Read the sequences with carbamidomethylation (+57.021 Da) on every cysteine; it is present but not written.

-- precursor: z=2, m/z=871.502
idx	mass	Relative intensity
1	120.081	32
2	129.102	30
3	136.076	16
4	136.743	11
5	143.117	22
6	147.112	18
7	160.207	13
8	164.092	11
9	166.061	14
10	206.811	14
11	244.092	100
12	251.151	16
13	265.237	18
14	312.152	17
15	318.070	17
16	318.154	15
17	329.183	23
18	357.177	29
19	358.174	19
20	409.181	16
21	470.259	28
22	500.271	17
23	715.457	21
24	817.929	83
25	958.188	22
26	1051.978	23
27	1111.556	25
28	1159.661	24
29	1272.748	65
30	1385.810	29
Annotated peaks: 244.09 (b3); 1272.75 (y11); 129.10 (y1-H2O); 357.18 (b4); 1385.81 (y12); 470.26 (b5); 1159.66 (y10); 329.18 (a4); 147.11 (y1)
Interpretation: N(+0.98)GALLLEEEAILSLKK (85%)
Modifications: deamidation on N1 | Monoisotopic mass: 1740.9873 Da | Share of listed intensity explained: 44% | From protein: Hydroxymethylpyrimidine/phosphomethylpyrimidine kinase (thiD, O25515) | Residues: 114-129 | Taxon: Helicobacter pylori | Neutral mass: 1740.989 Da

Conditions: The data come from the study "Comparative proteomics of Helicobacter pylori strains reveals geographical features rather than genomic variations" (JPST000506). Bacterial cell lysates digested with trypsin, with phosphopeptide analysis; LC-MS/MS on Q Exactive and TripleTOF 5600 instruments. Enzyme used for proteolysis: trypsin.